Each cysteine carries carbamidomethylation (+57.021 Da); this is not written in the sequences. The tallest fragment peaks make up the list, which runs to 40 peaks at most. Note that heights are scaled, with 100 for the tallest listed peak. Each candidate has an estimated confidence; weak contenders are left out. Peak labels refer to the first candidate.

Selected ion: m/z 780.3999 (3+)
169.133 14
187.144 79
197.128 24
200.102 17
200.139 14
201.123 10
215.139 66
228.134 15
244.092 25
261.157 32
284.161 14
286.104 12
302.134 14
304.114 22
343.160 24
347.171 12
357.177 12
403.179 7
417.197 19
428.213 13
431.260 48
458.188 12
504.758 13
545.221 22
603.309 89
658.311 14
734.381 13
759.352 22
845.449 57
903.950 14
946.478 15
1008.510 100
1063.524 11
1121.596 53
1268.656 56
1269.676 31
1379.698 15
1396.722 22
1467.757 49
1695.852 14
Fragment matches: 261.157 = y2 +NK; 431.260 = y4 +GL; 603.309 = y6 +GD; 845.449 = y7 +K[+114.0429]; 1008.510 = y8 +Y; 504.758 = y8++; 1121.596 = y9 +L; 1268.656 = y10 +F; 1396.722 = y11 +Q; 1467.757 = y12 +A; 734.381 = y12++; 1695.852 = y14 +DI; 215.139 = b2 +LT; 417.197 = b4 +SD; 759.352 = b7 +VQD; 1379.698 = y11-NH3; 903.950 = y15-NH3++; 197.128 = b2-H2O; 284.161 = b3-H2O; 187.144 = a2; 200.102 = int AQ; 200.139 = int VQ-CO; 228.134 = int VQ; 244.092 = int QD; 286.104 = int TSD-H2O; 302.134 = int SDV; 304.114 = int TSD; 343.160 = int DVQ; 347.171 = int AQF; 357.177 = int QDI; 403.179 = int TSDV; 428.213 = int QDIA; 458.188 = int DVQD
Candidate: LTSDVQDIAQFLYK[+114.0429]GDGLNK [high]
Modifications: a diglycine remnant of ubiquitin on K14 | Elemental formula: C103H163N27O35 | Calculated mass: 2338.1805 Da | Share of listed intensity explained: 90% | Backbone bonds with an ion: 13 of 19 | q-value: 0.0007 | Source protein: Cytohesin-4 (Cyth4, Q80YW0) | Position in protein: 89-108 | Protein's organism: Mus musculus | Specificity: one end was not made by the enzyme

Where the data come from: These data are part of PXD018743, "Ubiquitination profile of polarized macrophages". Sample: Mus musculus. Recorded for this sample: material: macrophages; treatment: vehicle (PBS); extract: K-ε-GG ubiquitin remnant peptide enrichment. The enzyme used for digestion was trypsin. Measured on Q Exactive (HCD).